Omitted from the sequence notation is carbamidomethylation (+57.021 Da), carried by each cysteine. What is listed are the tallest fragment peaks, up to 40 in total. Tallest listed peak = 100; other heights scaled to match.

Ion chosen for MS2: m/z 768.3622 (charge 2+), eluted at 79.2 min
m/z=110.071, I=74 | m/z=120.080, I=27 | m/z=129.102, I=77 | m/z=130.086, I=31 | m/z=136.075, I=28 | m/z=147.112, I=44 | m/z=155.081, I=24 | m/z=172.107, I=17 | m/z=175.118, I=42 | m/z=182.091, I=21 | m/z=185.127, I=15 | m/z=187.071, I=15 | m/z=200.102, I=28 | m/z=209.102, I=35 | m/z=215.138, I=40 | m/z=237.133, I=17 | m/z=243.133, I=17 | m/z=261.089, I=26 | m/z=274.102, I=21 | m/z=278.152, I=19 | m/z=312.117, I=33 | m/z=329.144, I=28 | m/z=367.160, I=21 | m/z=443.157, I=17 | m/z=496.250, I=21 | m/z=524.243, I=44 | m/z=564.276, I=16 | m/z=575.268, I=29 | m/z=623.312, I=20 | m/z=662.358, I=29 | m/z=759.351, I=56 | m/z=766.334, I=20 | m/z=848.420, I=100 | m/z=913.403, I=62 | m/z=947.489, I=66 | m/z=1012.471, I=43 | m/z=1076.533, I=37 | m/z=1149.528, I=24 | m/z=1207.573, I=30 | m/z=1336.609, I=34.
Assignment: DASLHVFSDASGAMK
Est. probability: 99%
Mods: none
Formula: C65H102N18O23S
Theoretical neutral mass: 1534.7086 Da
Backbone bonds with an ion: 9 of 14
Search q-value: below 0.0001
Organism: Sparus aurata
Neutral mass: 1534.710 Da
Order not fixed by the main ion series: D1-A2, S8-D9, A10-A13
Labelled peaks:
147.11,y1 +K
278.15,y2 +M
564.28,y6
766.33,y8 +SD
913.40,y9 +F
1012.47,y10 +V
1149.53,y11 +H
575.27,y11++
187.07,b2 +DA
274.10,b3 +S
524.24,b5 +LH
623.31,b6 +V
129.10,y1-H2O
130.09,y1-NH3
496.25,a5
759.35,precursor-H2O++
237.13,internal HV
110.07,imm. H
120.08,imm. F

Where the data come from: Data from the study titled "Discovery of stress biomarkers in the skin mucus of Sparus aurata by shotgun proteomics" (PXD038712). Sample: Sparus aurata. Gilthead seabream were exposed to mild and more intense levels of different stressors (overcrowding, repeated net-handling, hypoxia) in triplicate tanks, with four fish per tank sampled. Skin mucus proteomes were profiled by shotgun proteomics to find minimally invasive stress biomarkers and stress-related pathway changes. Sample details: material: skin mucus; treatment: hypoxia. Protease for the digest: trypsin. Acquisition instrument: Q Exactive.